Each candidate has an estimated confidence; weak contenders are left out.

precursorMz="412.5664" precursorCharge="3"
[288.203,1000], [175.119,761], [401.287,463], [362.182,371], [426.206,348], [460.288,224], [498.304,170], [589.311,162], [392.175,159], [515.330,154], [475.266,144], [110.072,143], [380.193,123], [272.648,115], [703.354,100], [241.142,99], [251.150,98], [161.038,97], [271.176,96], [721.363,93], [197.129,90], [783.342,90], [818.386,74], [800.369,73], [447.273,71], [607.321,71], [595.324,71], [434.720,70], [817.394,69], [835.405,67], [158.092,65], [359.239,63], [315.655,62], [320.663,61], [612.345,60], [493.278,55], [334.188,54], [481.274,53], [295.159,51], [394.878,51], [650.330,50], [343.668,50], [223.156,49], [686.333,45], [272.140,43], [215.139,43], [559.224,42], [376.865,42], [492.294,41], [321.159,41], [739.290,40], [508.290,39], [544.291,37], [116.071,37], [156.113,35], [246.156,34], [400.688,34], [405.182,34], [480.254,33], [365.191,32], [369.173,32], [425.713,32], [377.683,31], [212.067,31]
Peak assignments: imm. H at 110.072, y1-NH3 at 158.092, y1 at 175.119, a2 at 215.139, int(LH-CO) at 223.156, int(LH) at 251.150, y2-NH3 at 271.176, y2 at 288.203, b5-H2O²⁺ at 295.159, b3-H2O at 362.182, int(HLN) at 365.191, b3 at 380.193, y3 at 401.287, b4-H2O at 475.266, b4 at 493.278, y4-NH3 at 498.304, y4 at 515.330, b5-H2O at 589.311, b5 at 607.321, y5-NH3 at 612.345, b6-H2O at 703.354, b6 at 721.363, b7-H2O at 817.394, b7-NH3 at 818.386, b7 at 835.405
Top hit: ELHLNNNLLR (firm, 99%)
Mods: none | Chemical formula: C53H90N18O16 | Calculated monoisotopic mass: 1234.6782 Da | Precursor mass error: -0.7 ppm | Bond coverage: 7 of 9 | Organism: Homo sapiens | Neutral mass: 1234.677 Da

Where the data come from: The sample comes from Homo sapiens. Digested with trypsin. The data were collected using HCD fragmentation.